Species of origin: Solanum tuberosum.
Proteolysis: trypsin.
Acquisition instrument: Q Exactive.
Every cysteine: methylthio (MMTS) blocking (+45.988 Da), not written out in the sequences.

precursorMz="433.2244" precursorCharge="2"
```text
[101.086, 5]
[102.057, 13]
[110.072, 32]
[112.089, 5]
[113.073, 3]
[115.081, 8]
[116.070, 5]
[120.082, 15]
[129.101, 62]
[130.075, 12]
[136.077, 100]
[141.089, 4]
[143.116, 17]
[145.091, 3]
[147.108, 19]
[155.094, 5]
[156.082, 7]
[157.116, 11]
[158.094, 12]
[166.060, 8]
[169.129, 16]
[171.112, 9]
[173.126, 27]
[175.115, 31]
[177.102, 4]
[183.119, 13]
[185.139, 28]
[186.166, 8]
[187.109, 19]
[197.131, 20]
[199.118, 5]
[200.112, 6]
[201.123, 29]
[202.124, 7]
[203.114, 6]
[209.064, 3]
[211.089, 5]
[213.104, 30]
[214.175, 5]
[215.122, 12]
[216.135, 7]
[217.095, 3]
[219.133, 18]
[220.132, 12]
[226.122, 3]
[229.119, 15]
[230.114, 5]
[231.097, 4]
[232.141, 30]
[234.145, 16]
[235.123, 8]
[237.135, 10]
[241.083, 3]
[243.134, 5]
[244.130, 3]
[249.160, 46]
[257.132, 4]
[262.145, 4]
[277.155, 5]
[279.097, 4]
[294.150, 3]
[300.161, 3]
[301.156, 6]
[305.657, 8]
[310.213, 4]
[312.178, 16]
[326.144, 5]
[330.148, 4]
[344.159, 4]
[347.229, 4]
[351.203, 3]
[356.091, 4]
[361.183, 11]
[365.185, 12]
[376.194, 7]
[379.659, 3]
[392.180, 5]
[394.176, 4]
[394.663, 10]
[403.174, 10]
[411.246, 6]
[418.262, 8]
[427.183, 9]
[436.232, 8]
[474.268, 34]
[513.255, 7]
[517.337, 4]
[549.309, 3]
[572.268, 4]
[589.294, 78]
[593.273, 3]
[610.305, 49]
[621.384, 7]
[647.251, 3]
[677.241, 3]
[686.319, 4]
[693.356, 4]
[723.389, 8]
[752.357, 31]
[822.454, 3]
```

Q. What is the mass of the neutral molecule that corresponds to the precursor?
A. 864.434 Da, the result of (m/z minus 1.00728) times 2.

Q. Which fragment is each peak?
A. [(232.141, "y2 +GR"), (361.183, "y3 +E"), (474.268, "y4 +I"), (589.294, "y5 +D"), (752.357, "y6 +Y"), (277.155, "b2 +LY"), (392.180, "b3 +D"), (158.094, "y1-NH3"), (344.159, "y3-NH3"), (572.268, "y5-NH3"), (249.160, "a2"), (136.077, "Imm-Y")]

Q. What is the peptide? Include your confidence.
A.
1. LYDIEGR 0.98